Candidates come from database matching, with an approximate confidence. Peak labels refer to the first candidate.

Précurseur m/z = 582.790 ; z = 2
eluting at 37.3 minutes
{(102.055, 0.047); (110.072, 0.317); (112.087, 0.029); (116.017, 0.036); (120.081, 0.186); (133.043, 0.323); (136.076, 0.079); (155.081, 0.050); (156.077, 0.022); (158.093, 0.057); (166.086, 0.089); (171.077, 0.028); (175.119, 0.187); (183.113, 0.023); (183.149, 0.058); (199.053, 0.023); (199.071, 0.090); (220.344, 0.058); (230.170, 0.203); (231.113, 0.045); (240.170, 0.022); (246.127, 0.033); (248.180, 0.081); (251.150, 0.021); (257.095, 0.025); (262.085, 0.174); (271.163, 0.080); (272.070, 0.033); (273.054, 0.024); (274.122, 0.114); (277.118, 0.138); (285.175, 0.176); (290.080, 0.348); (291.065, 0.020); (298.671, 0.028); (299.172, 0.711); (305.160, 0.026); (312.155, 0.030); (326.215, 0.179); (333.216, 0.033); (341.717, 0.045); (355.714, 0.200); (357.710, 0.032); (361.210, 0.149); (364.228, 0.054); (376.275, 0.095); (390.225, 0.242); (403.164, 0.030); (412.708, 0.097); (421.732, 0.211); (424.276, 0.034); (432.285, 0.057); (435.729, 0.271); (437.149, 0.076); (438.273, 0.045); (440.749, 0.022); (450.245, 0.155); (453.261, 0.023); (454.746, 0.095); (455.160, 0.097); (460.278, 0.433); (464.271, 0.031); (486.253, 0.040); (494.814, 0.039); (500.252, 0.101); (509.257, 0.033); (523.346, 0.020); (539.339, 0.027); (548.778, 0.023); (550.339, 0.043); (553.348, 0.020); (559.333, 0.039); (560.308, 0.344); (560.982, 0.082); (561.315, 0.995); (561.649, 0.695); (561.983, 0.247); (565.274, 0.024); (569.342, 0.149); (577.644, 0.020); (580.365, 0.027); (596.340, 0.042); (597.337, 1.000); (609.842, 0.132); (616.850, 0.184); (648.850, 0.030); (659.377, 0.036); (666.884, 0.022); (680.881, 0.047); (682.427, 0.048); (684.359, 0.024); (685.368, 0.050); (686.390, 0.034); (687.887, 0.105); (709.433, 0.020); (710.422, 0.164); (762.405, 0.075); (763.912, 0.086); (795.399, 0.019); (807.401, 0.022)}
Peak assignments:
ion	m/z
y1+	166.09
y3+	455.16
b1+	361.21
b2+	460.28
b3+	597.34
b4+	710.42
b4++	355.71
b5++	435.73
b6++	500.25
y2-H2O+	277.12
y3-H2O+	437.15
a1+	333.22
a2+	432.29
a3+	569.34
a4+	682.43
int. IC(cam)E	403.16
imm E	102.06
imm H	110.07
imm F	120.08
imm C(cam)	133.04
cleaved tag	230.17
Sequence: (tmt)-MVHIC(cam)EF (highly likely)
Share of listed intensity explained: 35%
Cleavages seen: 6 of 6
Measured neutral mass: 1163.565 Da
Peptide ends: one end was not made by the enzyme

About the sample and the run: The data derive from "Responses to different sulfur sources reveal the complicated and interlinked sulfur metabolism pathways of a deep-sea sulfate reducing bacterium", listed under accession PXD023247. The sample was taken from Oceanidesulfovibrio marinus. For digestion, trypsin was used. MS/MS on Q Exactive Plus, fragmentation by HCD.